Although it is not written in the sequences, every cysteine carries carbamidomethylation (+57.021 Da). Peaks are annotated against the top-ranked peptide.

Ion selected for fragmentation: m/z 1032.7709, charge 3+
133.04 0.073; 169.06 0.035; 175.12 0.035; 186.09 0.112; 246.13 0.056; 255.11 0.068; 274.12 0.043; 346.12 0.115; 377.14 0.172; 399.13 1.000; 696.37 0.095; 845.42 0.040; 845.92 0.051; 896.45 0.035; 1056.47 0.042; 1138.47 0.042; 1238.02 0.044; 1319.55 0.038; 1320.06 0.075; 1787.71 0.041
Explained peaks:
| m/z | ion |
|---|---|
| 133.04 | immonium C(cam) |
| 169.06 | b2-NH3 |
| 175.12 | y1 |
| 186.09 | b2 |
| 346.12 | b3 |
| 696.37 | y6 |
| 896.45 | y8 |
| 1056.47 | y9 |
| 1238.02 | y22++ |
| 1319.55 | y23++ |
| 1320.06 | y23++ 13C |
| 1787.71 | y16 |
Candidate: GQCLYSLSERDPNSDSCACAEGYTLSR
Confidence: probable, 90%
Not ruled out: none found
PTMs: only the fixed ones | Calculated monoisotopic mass: 3095.3019 Da | Precursor mass error: -3.6 ppm | Explained intensity: 33% | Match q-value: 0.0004 | Protein match: Pro-epidermal growth factor (Egf, A0A1W2Q6M4) | Protein positions: 324-350 | Organism: Rattus norvegicus | Precursor neutral mass: 3095.291 Da | Order not fixed by the main ion series: G1-Q2, S6-D11, P12-A18, A20-E21, G22-S26

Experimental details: Material from Rattus norvegicus was analysed. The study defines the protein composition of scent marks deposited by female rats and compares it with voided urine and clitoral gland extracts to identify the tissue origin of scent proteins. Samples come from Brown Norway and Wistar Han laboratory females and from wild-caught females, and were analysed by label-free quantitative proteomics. Experimental condition: method: nanoLC-MS/MS, data-dependent acquisition, label-free. For digestion, trypsin was used.